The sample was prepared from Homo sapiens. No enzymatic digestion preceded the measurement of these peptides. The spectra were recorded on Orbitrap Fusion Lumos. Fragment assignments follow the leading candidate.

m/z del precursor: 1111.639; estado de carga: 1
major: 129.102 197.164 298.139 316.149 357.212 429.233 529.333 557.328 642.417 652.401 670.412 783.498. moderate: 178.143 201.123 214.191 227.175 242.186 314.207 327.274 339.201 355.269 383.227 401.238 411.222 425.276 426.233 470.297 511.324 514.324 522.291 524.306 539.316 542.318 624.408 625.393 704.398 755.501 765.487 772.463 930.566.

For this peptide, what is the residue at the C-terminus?
Tyrosine, symbol Y.

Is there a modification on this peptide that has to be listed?
No, none.

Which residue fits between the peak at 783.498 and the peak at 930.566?
Subtraction gives 147.068, which matches the residue mass of phenylalanine (F) (147.068).

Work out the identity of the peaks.
242.186: b(2)
357.212: b(3)
557.328: b(5)
670.412: b(6)
783.498: b(7)
930.566: b(8)
426.233: b(4)-H2O
539.316: b(5)-H2O
652.401: b(6)-H2O
765.487: b(7)-H2O
214.191: a(2)
529.333: a(5)
642.417: a(6)
755.501: a(7)
298.139: int(LDS-H2O)
314.207: int(SLL)
316.149: int(LDS)
429.233: int(LDSL)

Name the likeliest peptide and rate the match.
KLDSLLLFY
Confidence in the match: 99%